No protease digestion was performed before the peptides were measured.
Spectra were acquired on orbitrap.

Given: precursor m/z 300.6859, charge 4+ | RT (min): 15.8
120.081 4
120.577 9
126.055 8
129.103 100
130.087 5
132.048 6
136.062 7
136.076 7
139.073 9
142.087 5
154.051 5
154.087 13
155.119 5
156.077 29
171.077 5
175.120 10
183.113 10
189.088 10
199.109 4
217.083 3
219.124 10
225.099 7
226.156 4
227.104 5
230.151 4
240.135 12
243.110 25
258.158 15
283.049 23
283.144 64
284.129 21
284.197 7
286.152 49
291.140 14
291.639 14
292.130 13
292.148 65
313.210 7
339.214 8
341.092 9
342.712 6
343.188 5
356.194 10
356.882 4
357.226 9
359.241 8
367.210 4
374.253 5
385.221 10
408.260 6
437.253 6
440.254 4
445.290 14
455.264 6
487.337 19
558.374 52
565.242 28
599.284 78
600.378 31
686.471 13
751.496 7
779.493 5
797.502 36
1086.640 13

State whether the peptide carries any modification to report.
Modifications to report: none.

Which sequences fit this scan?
{"REVEKAKRAL": "99%"}

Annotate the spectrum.
258.158,a2
286.152,b2
356.882,b9^3+
357.226,a3
359.241,y3
367.210,b3-H2O
385.221,b3
408.260,y7^2+
487.337,y4
558.374,y5
686.471,y6
797.502,y7-H2O